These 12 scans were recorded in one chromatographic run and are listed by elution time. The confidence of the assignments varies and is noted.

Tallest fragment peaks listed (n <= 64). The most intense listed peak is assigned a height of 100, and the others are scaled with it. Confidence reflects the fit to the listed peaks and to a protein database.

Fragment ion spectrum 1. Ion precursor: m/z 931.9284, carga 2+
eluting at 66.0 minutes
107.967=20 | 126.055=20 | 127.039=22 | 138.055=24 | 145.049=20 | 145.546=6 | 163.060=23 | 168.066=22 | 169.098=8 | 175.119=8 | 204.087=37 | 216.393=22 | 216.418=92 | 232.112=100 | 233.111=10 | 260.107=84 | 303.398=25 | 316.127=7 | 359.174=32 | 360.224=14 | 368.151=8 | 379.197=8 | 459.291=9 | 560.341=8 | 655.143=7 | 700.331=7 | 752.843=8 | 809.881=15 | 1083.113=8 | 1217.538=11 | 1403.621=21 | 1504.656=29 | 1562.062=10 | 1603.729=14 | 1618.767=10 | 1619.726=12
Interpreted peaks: no assignments
Possible sequences: not identified
Neutral mass: 1861.842 Da

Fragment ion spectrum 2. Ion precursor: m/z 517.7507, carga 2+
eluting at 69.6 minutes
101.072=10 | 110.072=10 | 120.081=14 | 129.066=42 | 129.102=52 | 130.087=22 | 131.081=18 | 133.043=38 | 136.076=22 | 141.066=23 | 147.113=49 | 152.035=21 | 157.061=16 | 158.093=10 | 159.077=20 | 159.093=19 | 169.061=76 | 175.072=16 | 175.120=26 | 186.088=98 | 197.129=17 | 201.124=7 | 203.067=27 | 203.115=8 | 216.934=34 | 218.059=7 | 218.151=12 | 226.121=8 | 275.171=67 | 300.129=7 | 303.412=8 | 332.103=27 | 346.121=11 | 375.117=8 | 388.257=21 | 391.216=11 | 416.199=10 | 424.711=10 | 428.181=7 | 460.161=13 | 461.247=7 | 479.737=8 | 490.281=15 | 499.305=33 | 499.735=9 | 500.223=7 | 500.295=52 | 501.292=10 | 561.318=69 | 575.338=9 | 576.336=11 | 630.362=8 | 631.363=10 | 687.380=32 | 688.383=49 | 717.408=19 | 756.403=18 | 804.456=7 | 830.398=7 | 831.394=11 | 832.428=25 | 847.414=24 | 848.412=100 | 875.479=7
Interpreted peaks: y5 = 561.318, b2 = 203.067, y1 = 175.120, y8 = 832.428, y7 = 717.408, a2 = 175.072, y4 = 490.281, y3 = 391.216, y1-17 = 158.093, b4 = 375.117
Possible sequences: {"SDDGVAVICR": "almost certain, 99%"}
Explained intensity: 15% | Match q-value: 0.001 | Neutral mass: 1033.487 Da | Order not shown by the fragments: S1-D2, I8-C9

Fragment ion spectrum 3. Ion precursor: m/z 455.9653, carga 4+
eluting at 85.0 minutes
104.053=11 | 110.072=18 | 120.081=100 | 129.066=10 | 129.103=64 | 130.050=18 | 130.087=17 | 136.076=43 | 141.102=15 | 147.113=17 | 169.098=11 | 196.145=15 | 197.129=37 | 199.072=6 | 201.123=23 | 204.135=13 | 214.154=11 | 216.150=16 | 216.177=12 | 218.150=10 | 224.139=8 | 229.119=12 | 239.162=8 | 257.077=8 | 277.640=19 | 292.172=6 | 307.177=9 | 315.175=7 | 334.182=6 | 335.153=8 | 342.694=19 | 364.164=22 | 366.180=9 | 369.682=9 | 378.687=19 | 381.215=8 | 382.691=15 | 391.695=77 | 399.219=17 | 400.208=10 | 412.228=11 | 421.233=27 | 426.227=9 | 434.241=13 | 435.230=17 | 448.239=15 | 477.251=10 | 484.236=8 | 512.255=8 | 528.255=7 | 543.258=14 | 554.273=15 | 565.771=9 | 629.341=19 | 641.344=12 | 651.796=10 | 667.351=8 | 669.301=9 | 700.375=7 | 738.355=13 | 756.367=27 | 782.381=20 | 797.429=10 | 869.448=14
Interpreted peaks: no assignments
Possible sequences: not identified
Neutral mass: 1819.832 Da

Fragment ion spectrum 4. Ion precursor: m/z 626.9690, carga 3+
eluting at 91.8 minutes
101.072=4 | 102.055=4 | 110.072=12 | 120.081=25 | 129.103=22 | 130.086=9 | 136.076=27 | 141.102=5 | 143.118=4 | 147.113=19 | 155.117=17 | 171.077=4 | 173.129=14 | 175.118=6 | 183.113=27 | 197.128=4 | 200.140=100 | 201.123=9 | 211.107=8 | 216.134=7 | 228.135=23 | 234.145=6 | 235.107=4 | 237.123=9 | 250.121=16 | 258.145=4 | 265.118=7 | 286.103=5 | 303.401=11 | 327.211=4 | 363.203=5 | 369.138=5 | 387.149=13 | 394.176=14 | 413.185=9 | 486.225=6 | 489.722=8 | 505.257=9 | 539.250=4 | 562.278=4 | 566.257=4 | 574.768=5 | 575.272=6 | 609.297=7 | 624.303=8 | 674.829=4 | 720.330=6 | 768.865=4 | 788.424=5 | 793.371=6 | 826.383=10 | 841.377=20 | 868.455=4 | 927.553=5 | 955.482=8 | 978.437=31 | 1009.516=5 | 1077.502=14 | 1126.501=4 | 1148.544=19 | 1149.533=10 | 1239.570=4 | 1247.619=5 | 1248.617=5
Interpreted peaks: a2 = 200.140, y8 = 978.437, immonium Y = 136.076, int TV-18 = 183.113, b2 = 228.135, y1-18 = 129.103, y7 = 841.377, y10 = 1148.544, y1 = 147.113, y2 = 250.121, int TV-28 = 173.129, y9 = 1077.502, immonium H = 110.072, y15^2 = 826.383, int TV = 201.123, y1-17 = 130.086, y3 = 413.185, y8^2 = 489.722, b2-17 = 211.107, y11^2 = 624.303, y10^2 M+1 = 575.272, y11 M+1 = 1248.617, y10^2 = 574.768, y11 = 1247.619, y14^2 = 768.865, y12^2 = 674.829, y9^2 = 539.250, y10-17^2 = 566.257, immonium E = 102.055
Possible sequences: {"NLDSTTVAVHGEEIYCK": "almost certain, 99%"}
Explained intensity: 64% | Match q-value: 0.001 | Neutral mass: 1877.885 Da | Order not shown by the fragments: N1-L2, S4-T5, G11-I14

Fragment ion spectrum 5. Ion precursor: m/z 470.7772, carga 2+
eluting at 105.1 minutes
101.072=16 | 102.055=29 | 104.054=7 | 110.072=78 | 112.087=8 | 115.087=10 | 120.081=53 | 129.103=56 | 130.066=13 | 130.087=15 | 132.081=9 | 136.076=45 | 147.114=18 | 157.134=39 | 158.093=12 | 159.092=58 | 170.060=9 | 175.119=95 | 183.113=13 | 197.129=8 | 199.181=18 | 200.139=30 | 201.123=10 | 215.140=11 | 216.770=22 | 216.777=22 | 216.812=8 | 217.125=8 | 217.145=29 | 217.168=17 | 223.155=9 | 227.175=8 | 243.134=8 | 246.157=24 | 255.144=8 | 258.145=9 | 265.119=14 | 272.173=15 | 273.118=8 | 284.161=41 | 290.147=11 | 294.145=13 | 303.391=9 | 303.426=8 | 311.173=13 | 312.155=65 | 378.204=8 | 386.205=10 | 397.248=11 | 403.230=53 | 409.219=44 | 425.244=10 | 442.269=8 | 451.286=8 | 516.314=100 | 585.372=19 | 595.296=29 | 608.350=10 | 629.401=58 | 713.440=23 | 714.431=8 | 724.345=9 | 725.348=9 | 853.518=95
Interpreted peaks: y4 = 516.314, y7 = 853.518, y1 = 175.119, b3 = 312.155, y5 = 629.401, y3 = 403.230, a3 = 284.161, b3-18 = 294.145, y1-17 = 158.093, y2 = 290.147, a4 = 397.248, b4 = 425.244, y3-17 = 386.205, immonium R-17 = 112.087, y2-17 = 273.118
Possible sequences: {"SQ(-17.03)LLILDR": "more likely than not, 65%", "something unlisted": "less likely, 35%"}
Neutral mass: 939.540 Da

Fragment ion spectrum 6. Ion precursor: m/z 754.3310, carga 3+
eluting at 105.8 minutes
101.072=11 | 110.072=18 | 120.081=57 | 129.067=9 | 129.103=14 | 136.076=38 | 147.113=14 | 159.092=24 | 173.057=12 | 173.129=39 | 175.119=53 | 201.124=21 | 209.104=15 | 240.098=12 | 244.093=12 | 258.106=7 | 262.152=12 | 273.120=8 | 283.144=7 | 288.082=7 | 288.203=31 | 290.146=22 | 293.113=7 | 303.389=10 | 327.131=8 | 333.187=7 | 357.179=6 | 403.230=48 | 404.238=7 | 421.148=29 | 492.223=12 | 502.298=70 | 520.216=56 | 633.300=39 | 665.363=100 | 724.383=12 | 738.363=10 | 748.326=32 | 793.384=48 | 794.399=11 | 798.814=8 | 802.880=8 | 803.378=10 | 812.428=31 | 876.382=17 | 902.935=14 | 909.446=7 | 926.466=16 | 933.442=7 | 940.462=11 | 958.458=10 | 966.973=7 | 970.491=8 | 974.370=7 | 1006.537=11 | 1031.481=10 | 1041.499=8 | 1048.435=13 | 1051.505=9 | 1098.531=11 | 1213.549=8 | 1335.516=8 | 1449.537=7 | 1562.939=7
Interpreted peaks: y5 = 665.363, y4 = 502.298, immonium F = 120.081, b5 = 520.216, y1 = 175.119, y3 = 403.230, b6 = 633.300, immonium Y = 136.076, b7 = 748.326, y6 = 812.428, b4 = 421.148, y2 = 290.146, immonium H = 110.072, b8 = 876.382, y7 = 926.466, b10 = 1048.435, int DQ = 244.093, a5 = 492.223, b2 = 173.057, immonium Q = 101.072, y9 = 1098.531, y10 = 1213.549, b15^2 = 798.814, b13 = 1335.516, y2-17 = 273.120, y8 = 1041.499, int GDD = 288.082, y5^2 = 333.187, b14 = 1449.537, y7-17 = 909.446, int IDQ = 357.179
Possible sequences: {"DGE(-18.01)HVIDQGDDGDNFYVIDR": "about even, 50%", "D(-18.01)GEHVIDQGDDGDNFYVIDR": "less likely, 35%"}
Neutral mass: 2259.971 Da

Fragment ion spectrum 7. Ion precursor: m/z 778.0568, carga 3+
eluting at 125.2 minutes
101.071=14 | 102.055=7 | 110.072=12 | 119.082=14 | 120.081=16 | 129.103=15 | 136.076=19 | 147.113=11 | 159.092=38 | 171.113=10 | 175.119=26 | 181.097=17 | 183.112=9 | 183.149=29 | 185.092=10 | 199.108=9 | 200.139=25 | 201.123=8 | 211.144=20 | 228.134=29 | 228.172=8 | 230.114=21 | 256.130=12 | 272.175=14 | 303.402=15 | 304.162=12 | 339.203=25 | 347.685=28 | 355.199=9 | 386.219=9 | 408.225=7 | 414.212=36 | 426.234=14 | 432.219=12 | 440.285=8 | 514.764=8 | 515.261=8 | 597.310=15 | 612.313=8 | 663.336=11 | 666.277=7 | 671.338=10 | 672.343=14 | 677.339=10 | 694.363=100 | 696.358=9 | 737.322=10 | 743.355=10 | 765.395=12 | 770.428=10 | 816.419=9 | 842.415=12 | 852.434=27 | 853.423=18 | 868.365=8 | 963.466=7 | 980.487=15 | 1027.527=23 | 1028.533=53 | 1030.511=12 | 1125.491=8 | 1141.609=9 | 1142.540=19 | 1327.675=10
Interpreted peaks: y6 = 694.363, immonium W = 159.092, int VQW = 414.212, y6^2 = 347.685, y8 = 852.434, y1 = 175.119, int PLQ = 339.203, b10 = 1142.540, b2-18 = 181.097, y5 = 597.310, y9 = 980.487, immonium Q = 101.071, b4 = 426.234, int SAP = 256.130, y7 = 765.395, b7 = 842.415, a2 = 171.113, b6 = 743.355, y6-17 = 677.339, b2 = 199.108, y3 = 386.219, int TVQW = 515.261, b5 = 612.313, b10-17 = 1125.491, immonium E = 102.055, b4-18 = 408.225, y9-17 = 963.466
Possible sequences: {"PTVQWMVNGEPLQSAPPNPNR": "almost certain, 99%"}
Explained intensity: 49% | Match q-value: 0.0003 | Neutral mass: 2331.149 Da | Order not shown by the fragments: P1-T2, V3-Q4, N8-E10, P11-L12, P17-N18, P19-N20

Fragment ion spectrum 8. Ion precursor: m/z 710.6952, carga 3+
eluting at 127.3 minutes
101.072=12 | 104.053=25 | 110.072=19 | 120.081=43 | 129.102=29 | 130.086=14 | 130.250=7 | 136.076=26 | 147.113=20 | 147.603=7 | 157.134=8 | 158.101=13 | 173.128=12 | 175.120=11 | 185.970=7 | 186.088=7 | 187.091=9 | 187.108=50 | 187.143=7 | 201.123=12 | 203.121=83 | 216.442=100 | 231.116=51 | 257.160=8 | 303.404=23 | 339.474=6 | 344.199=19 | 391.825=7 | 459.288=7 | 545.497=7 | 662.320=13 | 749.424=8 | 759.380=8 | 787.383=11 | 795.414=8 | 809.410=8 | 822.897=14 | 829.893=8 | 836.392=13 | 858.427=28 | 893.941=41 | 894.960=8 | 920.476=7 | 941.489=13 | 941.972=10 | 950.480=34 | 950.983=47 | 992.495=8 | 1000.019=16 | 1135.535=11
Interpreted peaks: a2 = 203.121, b2 = 231.116, y18^2 M+1 = 950.983, y17^2 = 893.941, y18^2 = 950.480, y1-18 = 129.102, y16^2 = 858.427, immonium M = 104.053, y1 = 147.113, b3 = 344.199, immonium H = 110.072, y19^2 = 1000.019, y15^2 = 822.897, y1-17 = 130.086, y18-18^2 = 941.489, b16^2 = 836.392, immonium Q = 101.072, y14^2 = 787.383, y18-17^2 = 941.972, y2-18 = 257.160, b19^2 = 992.495, int AGG = 186.088, y4 = 459.288
Possible sequences: {"MVLAAAGGVEHQQLLDLAQK with a calcium ion in place of two protons (+37.947 Da) (unlocalised)": "about even, 40%", "something unlisted": "about even, 60%"}
Neutral mass: 2129.064 Da

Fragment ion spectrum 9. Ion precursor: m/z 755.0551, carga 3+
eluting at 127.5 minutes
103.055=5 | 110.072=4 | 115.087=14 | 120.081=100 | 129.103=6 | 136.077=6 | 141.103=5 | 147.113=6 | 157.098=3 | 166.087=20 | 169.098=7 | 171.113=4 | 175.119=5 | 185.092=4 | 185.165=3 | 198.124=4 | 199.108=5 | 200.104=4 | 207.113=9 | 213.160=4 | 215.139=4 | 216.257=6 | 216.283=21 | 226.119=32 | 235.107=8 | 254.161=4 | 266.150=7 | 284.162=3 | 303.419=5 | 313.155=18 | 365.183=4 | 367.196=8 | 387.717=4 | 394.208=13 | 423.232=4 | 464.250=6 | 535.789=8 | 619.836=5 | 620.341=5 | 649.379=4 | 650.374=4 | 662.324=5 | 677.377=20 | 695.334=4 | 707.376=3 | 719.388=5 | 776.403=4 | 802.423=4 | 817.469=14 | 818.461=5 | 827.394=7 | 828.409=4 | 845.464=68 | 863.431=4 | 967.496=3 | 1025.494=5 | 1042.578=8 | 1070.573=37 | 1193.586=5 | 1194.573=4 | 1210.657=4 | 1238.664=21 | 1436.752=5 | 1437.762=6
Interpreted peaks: immonium F = 120.081, b9 = 845.464, b11 = 1070.573, int PQ = 226.119, b13 = 1238.664, b7 = 677.377, y1 = 166.087, y2 = 313.155, a9 = 817.469, int PAPQ = 394.208, int SF-28 = 207.113, a11 = 1042.578, b11^2 = 535.789, int SF = 235.107, int PAPT = 367.196, y8 = 827.394, int PA = 169.098, int PPA = 266.150, int VG-28 = 129.103, b15 M+1 = 1437.762, int PAPTP = 464.250, y10 = 1025.494, y12 = 1193.586, int PT = 199.108, b13^2 M+1 = 620.341, b15 = 1436.752, int PA-28 = 141.103, b13^2 = 619.836, b2 = 254.161, b8^2 = 387.717, int PS = 185.092, int PT-28 = 171.113, b9^2 = 423.232, b17-17^2 = 802.423, int PQ-28 = 198.124, a7 = 649.379, int VG = 157.098, b21-17^2 = 967.496, int PSV = 284.162
Possible sequences: {"RPPPASAPAPQPAPTPSVGSSFF": "highly likely, 90%"}
Explained intensity: 79% | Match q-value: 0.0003 | Neutral mass: 2262.143 Da | Termini: one end was not made by the enzyme | Order not shown by the fragments: R1-P2, P3-A7, P10-Q11, P12-A13, P14-T15, P16-S21

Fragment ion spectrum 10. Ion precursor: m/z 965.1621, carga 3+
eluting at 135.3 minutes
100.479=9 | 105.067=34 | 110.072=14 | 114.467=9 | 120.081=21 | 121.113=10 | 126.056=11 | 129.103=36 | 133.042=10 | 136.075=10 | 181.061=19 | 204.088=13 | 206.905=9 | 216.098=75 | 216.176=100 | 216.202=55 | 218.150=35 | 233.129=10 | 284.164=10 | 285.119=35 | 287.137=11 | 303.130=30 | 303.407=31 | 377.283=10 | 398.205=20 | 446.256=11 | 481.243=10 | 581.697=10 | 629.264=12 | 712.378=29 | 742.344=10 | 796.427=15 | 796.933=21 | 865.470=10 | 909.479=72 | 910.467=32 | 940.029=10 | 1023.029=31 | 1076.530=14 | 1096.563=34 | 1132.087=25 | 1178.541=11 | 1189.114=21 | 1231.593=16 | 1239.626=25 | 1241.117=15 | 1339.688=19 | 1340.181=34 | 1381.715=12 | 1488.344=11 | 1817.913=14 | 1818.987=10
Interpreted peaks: b2 = 216.098, y17^2 = 909.479, y2 = 218.150, b3-18 = 285.119, y20^2 = 1096.563, y25^2 M+1 = 1340.181, y19^2 = 1023.029, b3 = 303.130, y13^2 = 712.378, y21^2 = 1132.087, y23^2 = 1239.626, immonium F = 120.081, y22^2 = 1189.114, y15^2 M+1 = 796.933, b4-18 = 398.205, y25^2 = 1339.688, y15^2 = 796.427, y17 = 1817.913, b10 = 1076.530, y4 = 446.256, int TNA = 287.137
Possible sequences: {"SQSLTNAFNLPEPAPPRPSLSQDEVKA": "highly likely, 90%"}
Explained intensity: 51% | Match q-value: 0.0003 | Neutral mass: 2892.464 Da | Termini: one end was not made by the enzyme | Order not shown by the fragments: S1-Q2, N9-L10, P11-E12, P13-A14, P15-D23, E24-V25, K26-A27

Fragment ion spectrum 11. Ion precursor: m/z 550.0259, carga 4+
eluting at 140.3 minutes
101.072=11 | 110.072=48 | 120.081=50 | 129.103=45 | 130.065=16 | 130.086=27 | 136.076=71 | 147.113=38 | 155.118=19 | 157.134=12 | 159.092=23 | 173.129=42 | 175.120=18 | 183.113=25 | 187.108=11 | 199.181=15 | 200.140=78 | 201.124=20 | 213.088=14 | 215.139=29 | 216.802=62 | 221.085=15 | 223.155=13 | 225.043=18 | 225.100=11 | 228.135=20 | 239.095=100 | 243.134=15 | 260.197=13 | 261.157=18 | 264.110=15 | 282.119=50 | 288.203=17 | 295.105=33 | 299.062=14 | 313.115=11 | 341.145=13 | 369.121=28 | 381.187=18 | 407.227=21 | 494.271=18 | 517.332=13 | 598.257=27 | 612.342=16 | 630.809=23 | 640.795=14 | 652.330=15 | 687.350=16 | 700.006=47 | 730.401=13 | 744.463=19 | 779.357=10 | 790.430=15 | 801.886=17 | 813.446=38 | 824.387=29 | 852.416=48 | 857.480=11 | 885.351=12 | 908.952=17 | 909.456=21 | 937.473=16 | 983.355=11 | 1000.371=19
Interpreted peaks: no assignments
Possible sequences: none found
Neutral mass: 2196.074 Da

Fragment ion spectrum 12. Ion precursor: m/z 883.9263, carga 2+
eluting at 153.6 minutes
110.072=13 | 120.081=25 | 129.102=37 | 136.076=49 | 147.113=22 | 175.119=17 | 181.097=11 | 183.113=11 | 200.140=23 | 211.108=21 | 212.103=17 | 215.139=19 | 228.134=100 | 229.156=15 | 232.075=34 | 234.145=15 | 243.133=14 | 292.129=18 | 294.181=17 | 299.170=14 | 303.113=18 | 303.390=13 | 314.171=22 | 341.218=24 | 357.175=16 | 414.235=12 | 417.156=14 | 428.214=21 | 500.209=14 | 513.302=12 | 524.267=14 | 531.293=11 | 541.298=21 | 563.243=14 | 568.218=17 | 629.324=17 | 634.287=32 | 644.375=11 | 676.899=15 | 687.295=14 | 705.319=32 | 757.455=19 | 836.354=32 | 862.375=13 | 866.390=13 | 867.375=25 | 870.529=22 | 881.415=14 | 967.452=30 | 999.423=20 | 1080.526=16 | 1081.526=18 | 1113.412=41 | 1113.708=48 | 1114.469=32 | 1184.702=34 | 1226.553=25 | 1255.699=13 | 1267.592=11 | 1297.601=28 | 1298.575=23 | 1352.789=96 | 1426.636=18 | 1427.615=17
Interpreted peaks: b2 = 228.134, immonium Y = 136.076, y1-18 = 129.102, y6 = 634.287, y7 = 705.319, y8 = 836.354, y12 = 1297.601, y11 = 1226.553, immonium F = 120.081, b3 = 341.218, a2 = 200.140, y1 = 147.113, int LEA = 314.171, int NLEA = 428.214, b2-17 = 211.108, b5 = 541.298, y9 = 999.423, y13 = 1426.636, y2 = 294.181, int NLE = 357.175, y5 = 563.243, int AIN = 299.170, y9^2 = 500.209, b5-17 = 524.267, a5 = 513.302
Possible sequences: {"LNLEAINYMAAD(-18.01)GDFK": "about even, 45%", "LNLEAINYMAADGD(-18.01)FK": "about even, 45%"}
Neutral mass: 1765.838 Da

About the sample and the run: Species sampled: Homo sapiens. Conditions of this sample: material: brain tissue; clinical group: idiopathic Parkinson's disease. Proteolytic enzyme: trypsin. Measured on Q Exactive HF (HCD).